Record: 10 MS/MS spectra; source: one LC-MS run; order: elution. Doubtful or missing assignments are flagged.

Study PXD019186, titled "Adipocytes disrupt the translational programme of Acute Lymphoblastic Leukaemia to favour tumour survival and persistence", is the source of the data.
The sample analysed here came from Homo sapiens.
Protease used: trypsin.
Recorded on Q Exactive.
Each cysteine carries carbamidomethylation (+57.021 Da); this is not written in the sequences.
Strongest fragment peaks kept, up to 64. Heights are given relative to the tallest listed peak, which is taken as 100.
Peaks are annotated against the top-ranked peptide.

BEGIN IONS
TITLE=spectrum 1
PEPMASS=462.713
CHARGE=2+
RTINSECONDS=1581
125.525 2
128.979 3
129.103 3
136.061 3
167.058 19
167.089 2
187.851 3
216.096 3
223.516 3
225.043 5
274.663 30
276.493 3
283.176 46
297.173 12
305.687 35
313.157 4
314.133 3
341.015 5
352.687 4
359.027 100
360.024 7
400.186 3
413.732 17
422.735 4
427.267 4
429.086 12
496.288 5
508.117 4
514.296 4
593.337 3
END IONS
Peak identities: 216.096 = y2-H2O | 297.173 = b6-H3PO4^2 | 314.133 = y3-NH3 | 400.186 = y4-H3PO4 | 413.732 = prec-H3PO4^2 | 427.267 = b4 | 496.288 = b5-H3PO4 | 593.337 = b6-H3PO4
What it could be: {"KAQVS[Phospho]PQS": "80%", "KAQVSPQS[Phospho]": "5%"}
Species: Homo sapiens

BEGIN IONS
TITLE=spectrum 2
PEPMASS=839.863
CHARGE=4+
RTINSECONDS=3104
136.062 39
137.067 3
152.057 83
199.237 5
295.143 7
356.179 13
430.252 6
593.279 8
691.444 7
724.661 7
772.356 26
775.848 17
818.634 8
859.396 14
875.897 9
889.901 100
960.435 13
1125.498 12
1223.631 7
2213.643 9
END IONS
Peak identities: 593.279 = y11^2 | 772.356 = y7 | 775.848 = b14^2 | 859.396 = y8 | 889.901 = b16^2 | 960.435 = y9 | 1125.498 = b10
What it could be: {"RSSEEVDGQHPAQEEVPES[Phospho]PQTSGPEAENR": "60%", "another sequence or form": "40%"}

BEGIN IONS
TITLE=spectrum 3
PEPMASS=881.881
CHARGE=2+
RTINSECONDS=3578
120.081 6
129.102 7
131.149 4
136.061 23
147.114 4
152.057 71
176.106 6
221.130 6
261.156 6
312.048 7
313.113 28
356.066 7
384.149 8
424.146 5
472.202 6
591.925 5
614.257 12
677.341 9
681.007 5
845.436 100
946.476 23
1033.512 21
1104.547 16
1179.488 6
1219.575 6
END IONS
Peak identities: 120.081 = F immonium | 129.102 = y1-H2O | 147.114 = y1 | 221.130 = a2 | 261.156 = y2 | 472.202 = int PASSE | 677.341 = y6 | 845.436 = y8 | 946.476 = y9 | 1033.512 = y10 | 1104.547 = y11 | 1219.575 = y12
What it could be: {"FTS[Phospho]QDASTPASSELNK": "50%", "FT[Phospho]SQDASTPASSELNK": "45%"}
Species: Homo sapiens

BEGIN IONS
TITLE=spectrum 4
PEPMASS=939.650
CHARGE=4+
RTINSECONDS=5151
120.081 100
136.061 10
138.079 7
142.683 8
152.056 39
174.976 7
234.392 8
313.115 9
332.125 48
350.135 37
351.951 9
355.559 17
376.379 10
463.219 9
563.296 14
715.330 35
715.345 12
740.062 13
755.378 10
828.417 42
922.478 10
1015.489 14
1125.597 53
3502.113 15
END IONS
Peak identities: nothing assigned
What it could be: not identified

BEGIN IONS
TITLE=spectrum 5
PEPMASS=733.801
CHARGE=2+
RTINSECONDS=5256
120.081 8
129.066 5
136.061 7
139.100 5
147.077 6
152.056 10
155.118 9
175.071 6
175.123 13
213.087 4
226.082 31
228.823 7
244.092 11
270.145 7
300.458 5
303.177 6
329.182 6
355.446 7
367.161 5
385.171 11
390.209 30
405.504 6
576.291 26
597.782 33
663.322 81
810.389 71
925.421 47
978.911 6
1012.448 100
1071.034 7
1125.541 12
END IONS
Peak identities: 120.081 = F immonium | 147.077 = a2 | 175.071 = b2 | 244.092 = b3-H3PO4 | 303.177 = y2 | 390.209 = y3 | 576.291 = y4 | 597.782 = y10-H3PO4^2 | 663.322 = y5 | 810.389 = y6 | 925.421 = y7 | 1012.448 = y8 | 1125.541 = y9
What it could be: {"SSS[Phospho]LSDFSWSQR": "95%"}
Molecular formula: C59H88N17O25P | Cleavages seen: 9 of 11 | Species: Homo sapiens

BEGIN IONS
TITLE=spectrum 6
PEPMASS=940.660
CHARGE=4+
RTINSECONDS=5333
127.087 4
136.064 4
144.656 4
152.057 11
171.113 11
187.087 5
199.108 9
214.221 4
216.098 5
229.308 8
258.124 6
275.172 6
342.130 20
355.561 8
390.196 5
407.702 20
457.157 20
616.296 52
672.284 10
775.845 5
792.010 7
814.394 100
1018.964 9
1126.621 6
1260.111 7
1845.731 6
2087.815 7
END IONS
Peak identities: 187.087 = y4-NH3^2 | 199.108 = b2-NH3 | 275.172 = y3 | 342.130 = int PED | 390.196 = y4 | 407.702 = y8^2 | 457.157 = int PEDD | 616.296 = y6 | 814.394 = y8
What it could be: {"SKPSS[Phospho]PVVSEKEFNLDDNIPEDDS[Phospho]GVPTPEDAGK": "10%", "S[Phospho]KPSS[Phospho]PVVSEKEFNLDDNIPEDDSGVPTPEDAGK": "10%", "SKPS[Phospho]S[Phospho]PVVSEKEFNLDDNIPEDDSGVPTPEDAGK": "10%", "SKPSS[Phospho]PVVS[Phospho]EKEFNLDDNIPEDDSGVPTPEDAGK": "10%", "another sequence or form": "60%"}

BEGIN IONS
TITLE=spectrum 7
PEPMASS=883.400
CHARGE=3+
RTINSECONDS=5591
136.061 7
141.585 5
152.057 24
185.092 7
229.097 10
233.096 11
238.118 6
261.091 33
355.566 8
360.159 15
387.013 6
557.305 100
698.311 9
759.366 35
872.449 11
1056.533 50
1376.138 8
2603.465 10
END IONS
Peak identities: 185.092 = int SP | 233.096 = a2 | 261.091 = b2 | 360.159 = b3 | 557.305 = y5 | 759.366 = y7 | 872.449 = y8 | 1056.533 = y10
What it could be: {"MEVLSPAS[Phospho]PGGLSDGNPSLSDPSTPR": "25%", "MEVLS[Phospho]PASPGGLSDGNPSLSDPSTPR": "25%", "MEVLSPASPGGLS[Phospho]DGNPSLSDPSTPR": "5%", "another sequence or form": "45%"}

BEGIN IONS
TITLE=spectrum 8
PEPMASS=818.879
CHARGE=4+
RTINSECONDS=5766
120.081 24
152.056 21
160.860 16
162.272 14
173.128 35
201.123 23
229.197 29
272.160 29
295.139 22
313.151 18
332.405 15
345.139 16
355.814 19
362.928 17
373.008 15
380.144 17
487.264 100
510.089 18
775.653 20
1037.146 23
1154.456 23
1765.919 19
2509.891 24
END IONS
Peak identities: 120.081 = F immonium | 173.128 = a2 | 201.123 = b2 | 272.160 = b3 | 313.151 = int PGGT | 345.139 = int SDAA | 487.264 = y5
What it could be: {"TVAISDAAQLPHDYCTT[Phospho]PGGTLFSTTPGGTR": "15%", "TVAISDAAQLPHDY[Phospho]CTTPGGTLFSTTPGGTR": "10%", "TVAISDAAQLPHDYCTTPGGTLFSTT[Phospho]PGGTR": "10%", "TVAISDAAQLPHDYCTTPGGTLFS[Phospho]TTPGGTR": "5%", "another sequence or form": "60%"}

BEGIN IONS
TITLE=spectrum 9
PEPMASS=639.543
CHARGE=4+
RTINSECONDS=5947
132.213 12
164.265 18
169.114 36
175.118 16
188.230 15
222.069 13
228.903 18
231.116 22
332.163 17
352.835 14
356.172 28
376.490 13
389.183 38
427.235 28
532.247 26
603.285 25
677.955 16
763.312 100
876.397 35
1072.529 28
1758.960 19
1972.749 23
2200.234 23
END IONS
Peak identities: 175.118 = y1 | 231.116 = b2 | 332.163 = b3 | 389.183 = int PYQ | 427.235 = b4-H2O | 532.247 = y5 | 603.285 = y6 | 763.312 = y7 | 876.397 = y8 | 1072.529 = y10
What it could be: {"VMTIPYQPMPASS[Phospho]PVICAGGQDR": "65%", "VMTIPYQPMPAS[Phospho]SPVICAGGQDR": "15%", "VMTIPY[Phospho]QPMPASSPVICAGGQDR": "5%"}
Species: Homo sapiens

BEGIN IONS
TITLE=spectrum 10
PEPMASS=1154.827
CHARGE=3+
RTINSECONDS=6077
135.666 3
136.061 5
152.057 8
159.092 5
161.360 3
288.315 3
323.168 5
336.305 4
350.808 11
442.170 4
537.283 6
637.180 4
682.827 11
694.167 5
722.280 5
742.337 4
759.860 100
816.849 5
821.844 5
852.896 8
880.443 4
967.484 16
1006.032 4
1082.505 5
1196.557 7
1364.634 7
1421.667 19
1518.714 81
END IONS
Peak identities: 159.092 = W immonium | 323.168 = int PGPA | 537.283 = y4 | 682.827 = y12^2 | 722.280 = b12^2 | 759.860 = y14^2 | 852.896 = y15^2 | 880.443 = y7 | 967.484 = y8 | 1082.505 = y9 | 1196.557 = y10 | 1364.634 = y12 | 1421.667 = y13 | 1518.714 = y14
What it could be: {"S[Phospho]PTTS[Phospho]PIYHNGQDLSWPGPANDSTLEAQYR": "45%", "S[Phospho]PTT[Phospho]SPIYHNGQDLSWPGPANDSTLEAQYR": "5%", "S[Phospho]PTTSPIY[Phospho]HNGQDLSWPGPANDSTLEAQYR": "5%", "S[Phospho]PT[Phospho]TSPIYHNGQDLSWPGPANDSTLEAQYR": "5%", "another sequence or form": "40%"}